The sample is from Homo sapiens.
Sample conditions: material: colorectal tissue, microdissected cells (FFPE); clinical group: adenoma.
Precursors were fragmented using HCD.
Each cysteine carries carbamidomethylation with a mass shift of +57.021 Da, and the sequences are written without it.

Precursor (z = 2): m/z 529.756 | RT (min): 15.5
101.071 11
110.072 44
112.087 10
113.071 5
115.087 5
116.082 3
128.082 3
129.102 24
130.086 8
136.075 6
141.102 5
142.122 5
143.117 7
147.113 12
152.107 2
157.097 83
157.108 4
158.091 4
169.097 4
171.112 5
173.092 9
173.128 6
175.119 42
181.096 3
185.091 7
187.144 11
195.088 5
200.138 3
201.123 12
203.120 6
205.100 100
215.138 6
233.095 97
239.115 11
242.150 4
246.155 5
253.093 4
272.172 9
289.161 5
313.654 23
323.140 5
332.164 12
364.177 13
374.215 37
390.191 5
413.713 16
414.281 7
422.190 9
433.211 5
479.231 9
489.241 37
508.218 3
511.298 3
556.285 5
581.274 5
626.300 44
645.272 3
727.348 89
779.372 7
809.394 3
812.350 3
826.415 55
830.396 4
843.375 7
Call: TMVTHDQAR
Chance of being right: 0.99
Other candidates: none found
Formula: C42H71N15O15S; Bond coverage: 8 of 8; Protein match: Tax1-binding protein 3 (TAX1BP3, O14907); Position in protein: 86-94; Protein's organism: Homo sapiens
Fragment ions:
- 205.100: a2
- 233.095: b2
- 727.348: y6
- 826.415: y7
- 110.072: immonium H
- 626.300: y5
- 175.119: y1
- 374.215: y3
- 489.241: y4
- 313.654: y5^2
- 413.713: y7^2
- 364.177: y6^2
- 332.164: b3
- 201.123: VT internal
- 239.115: TH internal
- 101.071: immonium Q
- 112.087: immonium R-17
- 479.231: y8^2
- 173.128: VT-28 internal
- 246.155: y2
- 433.211: b4
- 253.093: HD internal
- 158.091: y1-17
- 157.108: y1-18
- 809.394: y7-17